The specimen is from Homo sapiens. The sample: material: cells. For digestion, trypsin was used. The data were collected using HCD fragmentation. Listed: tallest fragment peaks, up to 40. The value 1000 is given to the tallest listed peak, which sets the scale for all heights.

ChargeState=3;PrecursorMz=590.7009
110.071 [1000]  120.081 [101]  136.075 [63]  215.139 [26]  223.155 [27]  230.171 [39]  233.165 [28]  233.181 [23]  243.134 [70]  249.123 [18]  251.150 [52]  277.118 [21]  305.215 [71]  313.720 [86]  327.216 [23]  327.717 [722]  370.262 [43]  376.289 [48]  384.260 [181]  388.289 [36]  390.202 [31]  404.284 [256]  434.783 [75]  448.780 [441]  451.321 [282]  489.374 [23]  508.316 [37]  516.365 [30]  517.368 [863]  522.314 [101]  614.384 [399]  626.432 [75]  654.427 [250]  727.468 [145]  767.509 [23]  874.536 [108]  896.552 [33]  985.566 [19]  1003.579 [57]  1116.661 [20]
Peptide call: (tmtpro)-VLHLEFLYK(tmtpro) (confidence 0.99)
Mods: a TMTpro tag on the N-terminus and a TMTpro tag on K9
Chemical formula: C74[13C]14H138N14[15N]4O19
Share of listed intensity explained: 93%
Protein match: Probable ubiquitin carboxyl-terminal hydrolase MINDY-4 (MINDY4, Q4G0A6)
Location: 50-58
Taxon: Homo sapiens
Precursor neutral mass: 1769.081 Da
Interpreted peaks: Imm-H = 110.071, Imm-F = 120.081, Imm-Y = 136.075, int LE-CO = 215.139, int LH-CO = 223.155, int LE = 243.134, int EF-CO = 249.123, int LH = 251.150, int EF = 277.118, cleaved tag = 305.215, b3++ = 327.717, a1 = 376.289, b4++ = 384.260, int LEF = 390.202, b1 = 404.284, b5++ = 448.780, y1 = 451.321, a2 = 489.374, b2 = 517.368, b6++ = 522.314, y2 = 614.384, a3 = 626.432, b3 = 654.427, y3 = 727.468, b4 = 767.509, y4 = 874.536, b5 = 896.552, y5-H2O = 985.566, y5 = 1003.579, y6 = 1116.661